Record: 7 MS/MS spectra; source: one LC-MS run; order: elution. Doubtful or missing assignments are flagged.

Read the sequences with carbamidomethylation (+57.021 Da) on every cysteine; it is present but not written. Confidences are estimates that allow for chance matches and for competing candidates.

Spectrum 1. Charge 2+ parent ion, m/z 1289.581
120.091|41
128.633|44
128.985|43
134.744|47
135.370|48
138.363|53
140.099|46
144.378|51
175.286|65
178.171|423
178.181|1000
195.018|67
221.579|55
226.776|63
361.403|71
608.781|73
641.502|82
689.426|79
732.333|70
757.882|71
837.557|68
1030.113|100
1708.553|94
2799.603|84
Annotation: none
Best candidate: no reliable match

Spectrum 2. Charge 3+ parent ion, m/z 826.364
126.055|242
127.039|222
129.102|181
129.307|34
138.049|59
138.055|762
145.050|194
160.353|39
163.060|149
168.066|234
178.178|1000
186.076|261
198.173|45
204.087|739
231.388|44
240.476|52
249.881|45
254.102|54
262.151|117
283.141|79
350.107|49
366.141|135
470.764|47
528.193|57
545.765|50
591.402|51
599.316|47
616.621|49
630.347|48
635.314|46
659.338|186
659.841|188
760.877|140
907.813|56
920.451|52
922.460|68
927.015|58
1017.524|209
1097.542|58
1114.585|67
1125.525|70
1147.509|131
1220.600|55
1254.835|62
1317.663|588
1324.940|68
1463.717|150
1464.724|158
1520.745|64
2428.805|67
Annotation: none
Best candidate: unknown

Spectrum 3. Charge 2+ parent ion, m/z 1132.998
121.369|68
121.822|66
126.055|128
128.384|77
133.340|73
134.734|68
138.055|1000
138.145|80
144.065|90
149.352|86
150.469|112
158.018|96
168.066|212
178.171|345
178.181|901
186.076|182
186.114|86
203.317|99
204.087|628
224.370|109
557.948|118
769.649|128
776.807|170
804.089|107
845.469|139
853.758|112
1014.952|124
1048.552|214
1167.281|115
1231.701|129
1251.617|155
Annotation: none
Best candidate: not identified

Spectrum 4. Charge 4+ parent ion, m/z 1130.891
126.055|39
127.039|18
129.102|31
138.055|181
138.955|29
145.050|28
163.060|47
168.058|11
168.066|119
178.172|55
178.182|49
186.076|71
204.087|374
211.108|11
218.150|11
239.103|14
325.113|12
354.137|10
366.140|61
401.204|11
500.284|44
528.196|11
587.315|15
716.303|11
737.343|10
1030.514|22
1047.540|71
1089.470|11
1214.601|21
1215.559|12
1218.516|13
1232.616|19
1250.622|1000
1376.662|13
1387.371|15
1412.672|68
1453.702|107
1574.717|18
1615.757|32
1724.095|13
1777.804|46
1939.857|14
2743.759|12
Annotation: none
Best candidate: no peptide assigned

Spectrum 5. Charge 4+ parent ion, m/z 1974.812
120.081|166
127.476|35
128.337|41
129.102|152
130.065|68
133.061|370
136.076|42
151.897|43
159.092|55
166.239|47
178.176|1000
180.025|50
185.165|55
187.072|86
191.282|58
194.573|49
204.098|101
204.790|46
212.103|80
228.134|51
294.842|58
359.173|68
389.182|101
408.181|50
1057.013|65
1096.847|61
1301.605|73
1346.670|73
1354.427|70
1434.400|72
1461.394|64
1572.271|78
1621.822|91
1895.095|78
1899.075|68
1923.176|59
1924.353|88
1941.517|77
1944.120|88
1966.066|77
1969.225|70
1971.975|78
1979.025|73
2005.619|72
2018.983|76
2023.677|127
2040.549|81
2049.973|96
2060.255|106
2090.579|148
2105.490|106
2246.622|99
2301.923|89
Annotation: none
Best candidate: unassigned

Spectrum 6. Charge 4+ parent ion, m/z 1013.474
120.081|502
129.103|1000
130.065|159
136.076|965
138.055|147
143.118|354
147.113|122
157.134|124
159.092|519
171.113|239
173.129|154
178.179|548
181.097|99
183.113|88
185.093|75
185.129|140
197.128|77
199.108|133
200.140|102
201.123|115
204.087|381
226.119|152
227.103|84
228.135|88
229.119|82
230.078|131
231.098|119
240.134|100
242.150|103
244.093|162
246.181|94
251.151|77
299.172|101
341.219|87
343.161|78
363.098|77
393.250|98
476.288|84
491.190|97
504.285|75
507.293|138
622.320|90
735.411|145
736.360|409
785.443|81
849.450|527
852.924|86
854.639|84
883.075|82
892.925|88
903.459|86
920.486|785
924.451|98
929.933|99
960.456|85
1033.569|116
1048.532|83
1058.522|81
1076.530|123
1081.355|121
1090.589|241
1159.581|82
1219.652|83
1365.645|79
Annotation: none
Best candidate: no peptide assigned
Some peaks fit a peptide that may have been co-isolated: GILGYTEDQVVSCDFNSNSHSSTFDAGAGIALNDNFVK, charge 4, m/z 1013.22; its peaks: y1 = 147.113 | b2 = 171.113 | y2 = 246.181 | b4 = 341.219 | y3 = 393.250 | b5 = 504.285 | y4 = 507.293 | y5 = 622.320 | y6 = 736.360 | y7 = 849.450 | y8 = 920.486 | y9 = 1033.569 | b10 = 1076.530 | y10 = 1090.589

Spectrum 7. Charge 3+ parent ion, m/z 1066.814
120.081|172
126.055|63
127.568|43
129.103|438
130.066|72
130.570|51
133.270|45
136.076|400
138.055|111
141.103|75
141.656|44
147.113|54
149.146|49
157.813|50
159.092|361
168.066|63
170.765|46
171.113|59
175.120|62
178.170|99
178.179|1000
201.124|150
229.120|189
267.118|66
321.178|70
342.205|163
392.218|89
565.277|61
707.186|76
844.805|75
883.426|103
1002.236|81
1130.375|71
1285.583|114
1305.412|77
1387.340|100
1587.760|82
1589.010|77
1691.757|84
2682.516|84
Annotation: none
Best candidate: not identified

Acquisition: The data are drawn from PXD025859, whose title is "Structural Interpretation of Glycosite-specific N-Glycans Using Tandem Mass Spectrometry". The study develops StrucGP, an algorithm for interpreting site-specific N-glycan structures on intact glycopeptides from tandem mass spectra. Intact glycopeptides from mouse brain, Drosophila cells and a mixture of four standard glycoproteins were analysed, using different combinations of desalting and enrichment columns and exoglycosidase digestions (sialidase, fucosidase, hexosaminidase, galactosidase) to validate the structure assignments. The sample: organism: Mus musculus; material: brain; treatment: hexosaminidase. Proteolysis was carried out with trypsin. Peptides were fragmented with HCD and the spectra were recorded on Orbitrap Fusion Lumos.